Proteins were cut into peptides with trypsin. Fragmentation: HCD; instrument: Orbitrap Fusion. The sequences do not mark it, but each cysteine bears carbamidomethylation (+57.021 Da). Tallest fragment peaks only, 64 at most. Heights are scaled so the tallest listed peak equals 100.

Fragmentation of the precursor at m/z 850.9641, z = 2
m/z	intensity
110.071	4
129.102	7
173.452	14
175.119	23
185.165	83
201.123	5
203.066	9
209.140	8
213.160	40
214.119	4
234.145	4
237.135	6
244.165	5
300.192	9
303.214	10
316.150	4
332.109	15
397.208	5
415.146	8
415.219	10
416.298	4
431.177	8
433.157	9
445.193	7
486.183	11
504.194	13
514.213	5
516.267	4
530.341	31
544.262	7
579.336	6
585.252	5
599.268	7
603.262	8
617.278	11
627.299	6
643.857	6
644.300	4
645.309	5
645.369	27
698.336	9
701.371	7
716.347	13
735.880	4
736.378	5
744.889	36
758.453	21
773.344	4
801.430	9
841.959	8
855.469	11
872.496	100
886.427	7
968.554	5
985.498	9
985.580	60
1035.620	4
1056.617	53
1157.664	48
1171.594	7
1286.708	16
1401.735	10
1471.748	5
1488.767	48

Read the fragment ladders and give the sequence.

Neutral mass 1699.914 Da (precursor m/z 850.9641, 2+).

y-ion series, C-terminus onward, starting at 19.018 (water plus a proton):
y1 175.119: +156.101 = R
y2 303.214: +128.095 = K
y3 416.298: +113.084 = L/I
y4 530.341: +114.043 = N
y5 645.369: +115.028 = D
y6 758.453: +113.084 = L/I
y7 872.496: +114.043 = N
y8 985.580: +113.084 = L/I
y9 1056.617: +71.037 = A
y10 1157.664: +101.047 = T
y11 1286.708: +129.044 = E
y12 1401.735: +115.027 = D
y13 1488.767: +87.032 = S
MH+ - last y ion: 212.15 = possibly L/I + V

b ladder, read from the N-terminal end, beginning with a proton (1.007):
b2 213.160: +212.153 = possibly L/I + V
b3 300.192: +87.032 = S
b4 415.219: +115.027 = D
b5 544.262: +129.043 = E
b6 645.309: +101.047 = T
b7 716.347: +71.038 = A
b 1171.594: +455.247 = a gap, left open

So far the sequence reads [212.153]SDETALNLDNLKR, with masses in place of the unread parts. L is written for L/I.

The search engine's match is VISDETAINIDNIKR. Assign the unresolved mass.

VI weighs 212.152, for the gap of 212.153.
Peptide mass: 1699.910 Da (calculated).

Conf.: 99%
Matched peaks:
- y1, 175.119
- a2, 185.165
- int(IS), 201.123
- int(SD), 203.066
- b2, 213.160
- b3, 300.192
- y2, 303.214
- int(ISD), 316.150
- int(SDE), 332.109
- b4-H2O, 397.208
- b4, 415.219
- y3, 416.298
- int(SDET), 433.157
- int(ISDE), 445.193
- a5, 516.267
- y4, 530.341
- b5, 544.262
- y10++, 579.336
- b6-H2O, 627.299
- y11++, 643.857
- b6, 645.309
- y5, 645.369
- b7-H2O, 698.336
- y12++, 701.371
- b7, 716.347
- y13-H2O++, 735.880
- y13-NH3++, 736.378
- y13++, 744.889
- y6, 758.453
- y14++, 801.430
- p-H2O++, 841.959
- y7-NH3, 855.469
- y7, 872.496
- y8-NH3, 968.554
- y8, 985.580
- y9, 1056.617
- y10, 1157.664
- b11, 1171.594
- y11, 1286.708
- y12, 1401.735
- y13-NH3, 1471.748
- y13, 1488.767
Looks chimeric with: VNPGYSVVLEGHTDSK (2+, m/z 851.43): b2 214.119, y2 234.145, y6 644.300, y7 773.344, y8 886.427, y9 985.498